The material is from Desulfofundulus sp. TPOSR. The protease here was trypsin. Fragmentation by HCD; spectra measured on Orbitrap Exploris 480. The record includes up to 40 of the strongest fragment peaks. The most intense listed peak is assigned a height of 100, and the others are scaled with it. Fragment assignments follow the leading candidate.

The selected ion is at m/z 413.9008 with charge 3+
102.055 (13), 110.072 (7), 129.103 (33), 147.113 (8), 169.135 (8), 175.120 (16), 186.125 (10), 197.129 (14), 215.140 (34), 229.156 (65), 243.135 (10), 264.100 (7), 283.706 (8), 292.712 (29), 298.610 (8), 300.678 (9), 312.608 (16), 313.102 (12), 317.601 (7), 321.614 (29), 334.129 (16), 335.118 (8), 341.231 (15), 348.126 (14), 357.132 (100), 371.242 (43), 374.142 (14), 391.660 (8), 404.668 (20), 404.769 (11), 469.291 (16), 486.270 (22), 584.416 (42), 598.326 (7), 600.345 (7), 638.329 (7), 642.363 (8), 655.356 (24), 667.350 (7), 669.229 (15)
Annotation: 175.120 = y1 +R | 371.242 = y3 +PV | 186.125 = y3++ | 486.270 = y4 +D | 642.363 = y6 +GV | 341.231 = b3 +RAI | 469.291 = b4 +Q | 655.356 = b6 +EG | 638.329 = b6-NH3 | 102.055 = Imm-E
Candidates:
1. RAIQEGVDPVR 99%
PTMs: none | Elemental formula: C52H90N18O17 | Error: +6.0 ppm | Share of listed intensity explained: 23% | From protein: Adenine deaminase (ade, A0A1M6IH43) | Order not shown by the fragments: R1-I3, P9-V10